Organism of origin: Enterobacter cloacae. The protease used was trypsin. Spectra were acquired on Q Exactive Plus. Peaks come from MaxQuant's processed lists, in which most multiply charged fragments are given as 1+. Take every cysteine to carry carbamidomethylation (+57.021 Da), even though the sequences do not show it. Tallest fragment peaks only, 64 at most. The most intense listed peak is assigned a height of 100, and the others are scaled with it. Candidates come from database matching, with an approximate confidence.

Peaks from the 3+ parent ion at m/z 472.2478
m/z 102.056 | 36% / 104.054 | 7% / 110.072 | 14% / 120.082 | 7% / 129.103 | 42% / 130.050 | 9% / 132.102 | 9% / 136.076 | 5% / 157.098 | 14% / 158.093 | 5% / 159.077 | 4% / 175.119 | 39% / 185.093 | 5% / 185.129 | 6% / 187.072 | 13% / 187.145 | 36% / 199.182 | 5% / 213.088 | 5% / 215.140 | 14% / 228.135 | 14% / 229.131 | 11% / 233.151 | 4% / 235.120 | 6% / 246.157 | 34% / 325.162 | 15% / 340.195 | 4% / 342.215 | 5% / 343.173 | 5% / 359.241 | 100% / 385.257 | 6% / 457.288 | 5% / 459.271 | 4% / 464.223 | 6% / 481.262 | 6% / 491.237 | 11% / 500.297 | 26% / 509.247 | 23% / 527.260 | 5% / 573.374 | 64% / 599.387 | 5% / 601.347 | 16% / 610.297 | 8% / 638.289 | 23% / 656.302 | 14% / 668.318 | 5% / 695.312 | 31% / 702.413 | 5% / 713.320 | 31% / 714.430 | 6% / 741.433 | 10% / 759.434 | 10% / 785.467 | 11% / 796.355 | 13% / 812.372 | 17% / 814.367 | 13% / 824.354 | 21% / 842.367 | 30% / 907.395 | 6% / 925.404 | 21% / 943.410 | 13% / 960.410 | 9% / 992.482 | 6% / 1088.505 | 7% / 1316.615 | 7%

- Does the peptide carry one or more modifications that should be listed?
  None.

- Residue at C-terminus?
  Arginine, written R.

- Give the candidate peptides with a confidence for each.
  EGRPSEGETLIAR
How sure: near certain

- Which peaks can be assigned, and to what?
  102.056 a1, 157.098 internal-PS-CO, 158.093 y1-NH3, 159.077 a2, 175.119 y1, 185.093 internal-PS, 185.129 internal-IA, 187.072 b2, 187.145 internal-TL-CO, 215.140 internal-TL, 229.131 y2-NH3, 246.157 y2, 325.162 b3-H2O, 342.215 y3-NH3, 343.173 b3, 359.241 y3, 509.247 b5-H2O, 527.260 b5, 573.374 y5, 638.289 b6-H2O, 656.302 b6, 695.312 b7-H2O, 702.413 y6, 713.320 b7, 741.433 y7-H2O, 759.434 y7, 814.367 a8, 824.354 b8-H2O, 842.367 b8, 925.404 b9-H2O, 943.410 b9

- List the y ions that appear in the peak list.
  y1, y2, y3, y5, y6 and y7.

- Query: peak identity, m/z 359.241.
  The signal at m/z 359.241 corresponds to y3, namely the last 3 residues (IAR), charge 1+.

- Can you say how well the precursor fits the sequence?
  Against the calculated m/z of 472.2477, the error is +0.3 ppm.